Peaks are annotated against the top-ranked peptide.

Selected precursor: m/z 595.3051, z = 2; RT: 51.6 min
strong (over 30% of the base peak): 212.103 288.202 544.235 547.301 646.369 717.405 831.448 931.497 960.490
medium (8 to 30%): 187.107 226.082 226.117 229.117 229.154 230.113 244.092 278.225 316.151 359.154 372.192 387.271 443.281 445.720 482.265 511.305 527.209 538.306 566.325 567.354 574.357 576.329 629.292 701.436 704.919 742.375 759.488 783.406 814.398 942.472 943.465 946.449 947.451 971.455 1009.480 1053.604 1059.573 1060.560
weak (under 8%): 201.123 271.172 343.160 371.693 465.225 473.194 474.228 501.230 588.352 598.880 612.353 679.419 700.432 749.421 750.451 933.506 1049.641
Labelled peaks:
288.202,y2 +LR
387.271,y3 +V
547.301,y4 +C[Carbamidomethyl]
646.369,y5 +V
717.405,y6 +A
831.448,y7 +N
960.490,y8 +E
230.113,b2 +[Carbamyl]-SV
359.154,b3 +E
473.194,b4 +N
544.235,b5 +A
942.472,y8-H2O
943.465,y8-NH3
212.103,b2-H2O
527.209,b5-NH3
201.123,VE-CO internal
226.082,EN-H2O internal
229.117,VE internal
244.092,EN internal
343.160,VEN internal
Likeliest peptide: [Carbamyl]-SVENAVC[Carbamidomethyl]VLR - very high, 99%
Chemical formula: C48H84N16O17S
Calculated monoisotopic mass: 1188.5921 Da
Precursor mass error: +3.0 ppm
Matched intensity: 56%
Bond coverage: 7 of 9
Protein: Plakophilin-3 (PKP3, Q9Y446)
Protein positions: 523-532
Species: Homo sapiens
Order taken from the database: S1-V2, L9-R10

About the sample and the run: The material is from Homo sapiens. Sample conditions: strain: BT-474; material: cultured breast cancer cells; extract: full proteome, hydrophilic strong anion exchange fractionation; fraction: 4. Proteins were proteolysed with trypsin. For these spectra the fragmentation method was HCD.